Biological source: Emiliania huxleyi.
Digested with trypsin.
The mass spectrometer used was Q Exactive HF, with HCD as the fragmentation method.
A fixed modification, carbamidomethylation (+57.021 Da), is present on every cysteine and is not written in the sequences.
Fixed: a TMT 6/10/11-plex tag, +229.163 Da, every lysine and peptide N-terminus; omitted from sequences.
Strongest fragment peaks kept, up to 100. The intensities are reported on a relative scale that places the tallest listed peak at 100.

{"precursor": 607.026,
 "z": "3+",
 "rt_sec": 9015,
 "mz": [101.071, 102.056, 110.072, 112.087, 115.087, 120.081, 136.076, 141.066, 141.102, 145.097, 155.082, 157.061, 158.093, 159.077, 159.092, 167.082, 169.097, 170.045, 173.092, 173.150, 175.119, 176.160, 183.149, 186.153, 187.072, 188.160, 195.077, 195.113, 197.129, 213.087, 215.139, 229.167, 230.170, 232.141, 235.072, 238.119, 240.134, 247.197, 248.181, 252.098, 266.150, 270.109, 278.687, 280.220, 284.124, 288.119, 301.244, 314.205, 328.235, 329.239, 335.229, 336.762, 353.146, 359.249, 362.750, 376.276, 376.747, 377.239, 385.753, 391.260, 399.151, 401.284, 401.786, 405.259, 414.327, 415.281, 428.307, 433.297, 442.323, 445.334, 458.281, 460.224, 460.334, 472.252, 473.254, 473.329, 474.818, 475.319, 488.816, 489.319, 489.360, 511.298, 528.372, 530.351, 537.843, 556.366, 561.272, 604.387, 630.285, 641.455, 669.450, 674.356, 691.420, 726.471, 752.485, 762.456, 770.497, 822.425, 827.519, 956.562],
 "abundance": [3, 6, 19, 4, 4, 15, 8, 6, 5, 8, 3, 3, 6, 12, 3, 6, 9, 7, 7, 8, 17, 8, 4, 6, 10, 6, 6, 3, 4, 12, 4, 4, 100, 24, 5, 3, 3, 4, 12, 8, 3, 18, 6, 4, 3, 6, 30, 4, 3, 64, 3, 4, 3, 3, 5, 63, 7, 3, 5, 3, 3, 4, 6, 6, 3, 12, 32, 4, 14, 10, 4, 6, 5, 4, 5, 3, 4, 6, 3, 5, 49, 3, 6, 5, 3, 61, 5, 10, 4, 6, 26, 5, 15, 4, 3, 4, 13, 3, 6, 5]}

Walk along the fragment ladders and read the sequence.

Neutral precursor mass: 1818.056 Da, from m/z 607.026 at charge 3+.

y ladder from the C-terminus, baseline water + proton = 19.018:
y1 376.276: +357.258 = K(+229.16)
y2 489.360: +113.084 = L/I
y3 604.387: +115.027 = D
y4 691.420: +87.033 = S
y5 762.456: +71.036 = A
From the final y ion to the full peptide (MH+): 1056.61 = an open gap

In the b series, reading runs from the N-terminus and begins at a proton (1.007):
b1 329.239: +328.232 = V with the terminal +229.16
b2 428.307: +99.068 = V
b3 556.366: +128.059 = Q
b4 669.450: +113.084 = L/I
b5 770.497: +101.047 = T
b6 827.519: +57.022 = G
b7 956.562: +129.043 = E

The complement of y 762.456 lies 101.05 from b 956.562: T

VVQLTGETASDLK matches; calculated mass 1818.050 Da. Telling L from I takes more than these masses.

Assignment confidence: 99%
What each peak is:
101.07	imm. Q
102.06	imm. E
230.17	whole tag
270.11	internal TGE-H2O
288.12	internal TGE
301.24	a1
329.24	b1
359.25	y1-NH3
376.28	y1
428.31	b2
489.36	y2
528.37	a3
556.37	b3
604.39	y3
641.46	a4
669.45	b4
691.42	y4
752.49	b5-H2O
762.46	y5
770.50	b5
827.52	b6
956.56	b7